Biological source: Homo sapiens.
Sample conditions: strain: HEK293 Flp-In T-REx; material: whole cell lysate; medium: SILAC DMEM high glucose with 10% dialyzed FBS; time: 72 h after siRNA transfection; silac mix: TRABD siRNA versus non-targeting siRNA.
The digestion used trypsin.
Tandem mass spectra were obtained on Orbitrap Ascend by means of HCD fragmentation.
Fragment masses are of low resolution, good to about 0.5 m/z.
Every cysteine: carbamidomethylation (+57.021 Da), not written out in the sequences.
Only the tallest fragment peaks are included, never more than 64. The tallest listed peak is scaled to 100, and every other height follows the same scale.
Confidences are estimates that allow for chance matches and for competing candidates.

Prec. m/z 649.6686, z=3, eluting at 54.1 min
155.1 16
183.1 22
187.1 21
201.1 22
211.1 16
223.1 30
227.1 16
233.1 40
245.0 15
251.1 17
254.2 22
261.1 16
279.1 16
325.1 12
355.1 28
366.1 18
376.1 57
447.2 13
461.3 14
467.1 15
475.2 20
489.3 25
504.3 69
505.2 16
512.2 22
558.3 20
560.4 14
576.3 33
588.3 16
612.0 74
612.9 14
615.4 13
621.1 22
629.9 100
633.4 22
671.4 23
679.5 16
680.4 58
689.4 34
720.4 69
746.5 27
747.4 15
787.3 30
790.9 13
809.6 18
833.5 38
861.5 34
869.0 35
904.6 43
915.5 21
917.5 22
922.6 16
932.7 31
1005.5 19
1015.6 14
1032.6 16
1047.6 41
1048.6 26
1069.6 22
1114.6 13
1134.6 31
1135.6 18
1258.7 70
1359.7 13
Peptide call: LPYDVTPEQALAHEEVK[Label:13C(6)15N(2)]
Assignment confidence: firm
Precursor mass error: -1.9 ppm
Matched intensity: 43%
Backbone bonds with an ion: 13 of 16
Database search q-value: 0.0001
From protein: Ras GTPase-activating-like protein IQGAP1 (IQGAP1, P46940)
Protein positions: 1112-1128
Species: Homo sapiens
Fragment annotation:
155.1,y1
254.2,y2
512.2,y4
720.4,y6
833.5,y7
904.6,y8
1032.6,y9
1258.7,y11
629.9,y11^2+
1359.7,y12
680.4,y12^2+
787.3,y14^2+
869.0,y15^2+
917.5,y16^2+
211.1,b2
489.3,b4
588.3,b5
689.4,b6
915.5,b8
1114.6,b10
1015.6,y9-NH3
461.3,a4
560.4,a5
671.4,b6-H2O or y12-H2O^2+